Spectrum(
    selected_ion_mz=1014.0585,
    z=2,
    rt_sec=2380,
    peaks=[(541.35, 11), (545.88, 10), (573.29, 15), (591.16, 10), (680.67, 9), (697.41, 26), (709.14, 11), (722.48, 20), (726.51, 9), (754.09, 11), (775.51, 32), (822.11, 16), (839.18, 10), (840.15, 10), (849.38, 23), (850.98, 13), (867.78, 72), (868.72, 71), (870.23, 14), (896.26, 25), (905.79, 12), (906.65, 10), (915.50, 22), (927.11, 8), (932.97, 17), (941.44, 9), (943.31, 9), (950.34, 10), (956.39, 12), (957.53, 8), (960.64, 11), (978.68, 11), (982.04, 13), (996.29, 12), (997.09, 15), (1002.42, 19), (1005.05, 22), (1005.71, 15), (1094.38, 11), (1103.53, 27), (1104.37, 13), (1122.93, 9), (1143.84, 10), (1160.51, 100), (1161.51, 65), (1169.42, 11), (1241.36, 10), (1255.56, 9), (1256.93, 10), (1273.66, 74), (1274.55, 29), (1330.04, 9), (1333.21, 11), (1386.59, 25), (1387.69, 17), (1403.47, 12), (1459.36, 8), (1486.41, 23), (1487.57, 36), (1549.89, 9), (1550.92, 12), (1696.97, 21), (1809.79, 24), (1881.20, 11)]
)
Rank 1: YEGQYLLGTSFARPIIAK, 0.99
Modified residues: none
Elemental formula: C95H147N23O26
Monoisotopic mass: 2026.0888 Da
Error: +6.7 ppm
Matched intensity: 55%
Bond coverage: 11 of 17
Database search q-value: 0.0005
Source protein: Argininosuccinate synthase (argG, A0A2T5IMJ8)
Organism: Trichococcus patagoniensis
Order taken from the database: Y1-E2, G3-Q4, F11-A12, P14-I16, A17-K18
Assignments: y(5) (541.35) | y(6) (697.41) | b(6) (754.09) | y(14)(2+) (775.51) | a(7) or y(15)(2+) (839.18) | b(7)-H2O (849.38) | y(16)(2+) (867.78) | a(8) (896.26) | y(8) (915.50) | y(9) (1002.42) | p-H2O(2+) (1005.05) | b(10)-H2O (1094.38) | y(10) (1103.53) | y(10) M+1 (1104.37) | y(11) (1160.51) | y(11) M+1 (1161.51) | b(11)-H2O (1241.36) | y(12)-H2O (1255.56) | y(12) (1273.66) | y(12) M+1 (1274.55) | y(13) (1386.59) | y(13) M+1 (1387.69) | y(14) (1549.89) | b(16) (1809.79)

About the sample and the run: Taxon: Trichococcus patagoniensis. Experimental condition: strain: DSM 18806T; material: cells; treatment: growth at 30 °C; extract: French press lysate, in-gel tryptic digest; fraction: gel slice b. Proteins were proteolysed with trypsin. The measurements used LTQ Orbitrap as the mass spectrometer and CID for fragmentation. The fragment scans are low resolution (about ±0.5 m/z).